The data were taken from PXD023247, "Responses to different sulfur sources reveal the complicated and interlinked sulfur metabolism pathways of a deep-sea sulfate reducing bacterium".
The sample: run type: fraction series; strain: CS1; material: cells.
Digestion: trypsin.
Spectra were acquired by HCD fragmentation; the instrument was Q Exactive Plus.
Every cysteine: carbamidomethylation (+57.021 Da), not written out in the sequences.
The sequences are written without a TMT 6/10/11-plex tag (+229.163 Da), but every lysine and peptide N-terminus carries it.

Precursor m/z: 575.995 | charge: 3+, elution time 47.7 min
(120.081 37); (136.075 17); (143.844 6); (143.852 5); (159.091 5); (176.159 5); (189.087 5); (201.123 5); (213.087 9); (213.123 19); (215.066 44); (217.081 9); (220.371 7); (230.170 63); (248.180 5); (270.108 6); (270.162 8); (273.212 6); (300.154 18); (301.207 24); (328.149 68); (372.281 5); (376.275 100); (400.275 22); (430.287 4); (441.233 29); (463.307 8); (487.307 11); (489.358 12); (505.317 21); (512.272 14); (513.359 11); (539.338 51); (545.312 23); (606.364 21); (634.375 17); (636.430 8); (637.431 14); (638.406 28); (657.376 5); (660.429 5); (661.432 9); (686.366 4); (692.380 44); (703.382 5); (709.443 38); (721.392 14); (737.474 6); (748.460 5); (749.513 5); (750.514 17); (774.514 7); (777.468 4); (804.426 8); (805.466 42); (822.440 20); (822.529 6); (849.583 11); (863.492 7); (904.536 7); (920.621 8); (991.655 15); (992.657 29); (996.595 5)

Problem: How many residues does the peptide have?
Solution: 11 residues long.

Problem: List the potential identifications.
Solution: SLDFLVTDTEK [99%]

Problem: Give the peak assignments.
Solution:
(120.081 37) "imm. F"; (136.075 17) "?"; (143.844 6) "?"; (143.852 5) "?"; (159.091 5) "?"; (176.159 5) "?"; (189.087 5) "?"; (201.123 5) "?"; (213.087 9) "?"; (213.123 19) "?"; (215.066 44) "?"; (217.081 9) "?"; (220.371 7) "?"; (230.170 63) "tag ion"; (248.180 5) "?"; (270.108 6) "?"; (270.162 8) "?"; (273.212 6) "?"; (300.154 18) "?"; (301.207 24) "?"; (328.149 68) "?"; (372.281 5) "?"; (376.275 100) "y_1"; (400.275 22) "?"; (430.287 4) "b_2"; (441.233 29) "?"; (463.307 8) "?"; (487.307 11) "y_2-H2O"; (489.358 12) "?"; (505.317 21) "y_2"; (512.272 14) "?"; (513.359 11) "?"; (539.338 51) "?"; (545.312 23) "b_3"; (606.364 21) "y_3"; (634.375 17) "?"; (636.430 8) "?"; (637.431 14) "?"; (638.406 28) "?"; (657.376 5) "?"; (660.429 5) "?"; (661.432 9) "?"; (686.366 4) "?"; (692.380 44) "b_4"; (703.382 5) "y_4-H2O"; (709.443 38) "?"; (721.392 14) "y_4"; (737.474 6) "?"; (748.460 5) "?"; (749.513 5) "?"; (750.514 17) "?"; (774.514 7) "?"; (777.468 4) "a_5"; (804.426 8) "y_5-H2O"; (805.466 42) "b_5"; (822.440 20) "y_5"; (822.529 6) "?"; (849.583 11) "?"; (863.492 7) "precursor²⁺"; (904.536 7) "b_6"; (920.621 8) "?"; (991.655 15) "?"; (992.657 29) "?"; (996.595 5) "?"

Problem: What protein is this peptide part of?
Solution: UvrABC system protein C (uvrC, A0ABX6NEL7), residues 70 to 80.

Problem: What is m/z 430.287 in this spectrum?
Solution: m/z 430.287 represents b_2, namely the first 2 residues (SL), charge 1+.

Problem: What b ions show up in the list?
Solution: b2, b3, b4, b5 and b6.

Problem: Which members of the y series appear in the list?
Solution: y1, y2, y3, y4 and y5.